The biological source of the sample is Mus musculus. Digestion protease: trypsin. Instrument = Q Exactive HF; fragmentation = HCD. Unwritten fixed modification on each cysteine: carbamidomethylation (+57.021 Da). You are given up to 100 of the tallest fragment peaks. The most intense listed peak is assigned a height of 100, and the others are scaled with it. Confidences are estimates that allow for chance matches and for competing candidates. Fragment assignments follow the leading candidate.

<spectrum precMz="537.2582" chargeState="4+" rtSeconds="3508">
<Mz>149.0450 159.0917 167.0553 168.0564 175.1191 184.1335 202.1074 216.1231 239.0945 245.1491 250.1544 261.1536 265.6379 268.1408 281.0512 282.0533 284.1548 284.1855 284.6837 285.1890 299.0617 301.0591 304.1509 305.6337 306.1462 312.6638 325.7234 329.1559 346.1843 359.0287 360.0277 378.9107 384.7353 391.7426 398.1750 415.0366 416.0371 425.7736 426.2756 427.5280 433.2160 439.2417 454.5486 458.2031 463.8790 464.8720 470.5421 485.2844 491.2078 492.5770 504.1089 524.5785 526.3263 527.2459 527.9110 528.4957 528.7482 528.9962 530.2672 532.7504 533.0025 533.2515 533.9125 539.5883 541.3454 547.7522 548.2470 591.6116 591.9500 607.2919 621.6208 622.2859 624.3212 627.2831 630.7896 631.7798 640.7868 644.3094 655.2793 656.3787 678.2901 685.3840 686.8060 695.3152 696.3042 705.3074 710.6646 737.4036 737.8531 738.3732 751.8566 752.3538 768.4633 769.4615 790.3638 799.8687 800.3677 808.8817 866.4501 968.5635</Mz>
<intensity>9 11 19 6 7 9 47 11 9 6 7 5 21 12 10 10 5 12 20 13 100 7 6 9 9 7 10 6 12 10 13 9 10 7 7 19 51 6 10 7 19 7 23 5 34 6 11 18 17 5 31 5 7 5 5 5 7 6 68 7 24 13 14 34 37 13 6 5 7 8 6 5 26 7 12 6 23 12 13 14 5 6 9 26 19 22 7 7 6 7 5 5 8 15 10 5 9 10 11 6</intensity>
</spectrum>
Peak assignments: imm W 159.0917; y1 175.1191; y5++ 265.6379; b2-NH3 268.1408; b5++ 284.1548; b6-NH3++ 304.1509; b6++ 312.6638; y3-NH3 329.1559; y3 346.1843; y4 433.2160; b4 439.2417; y9++ 491.2078; y5 530.2672; p-H2O++++ 532.7504; p-NH3++++ 533.0025; p-NH3++++ iso1 533.2515; y10++ 547.7522; b6-NH3 607.2919; b6 624.3212; y6-NH3 627.2831; y11-H2O++ 631.7798; y11++ 640.7868; y6 644.3094; b12-NH3++ 686.8060; b12++ 695.3152; y12-H2O++ 696.3042; y12++ 705.3074; b7 737.4036; b13++ 751.8566; b13++ iso1 752.3538; y14++ 790.3638; b14-H2O++ 799.8687; b14-NH3++ 800.3677; b14++ 808.8817; b8 866.4501
Best candidate: QRPGQGLEWIGEINPSNGR with a calcium ion in place of two protons (+37.947 Da) (unlocalised)
How sure: 0.90
Neutral mass: 2145.004 Da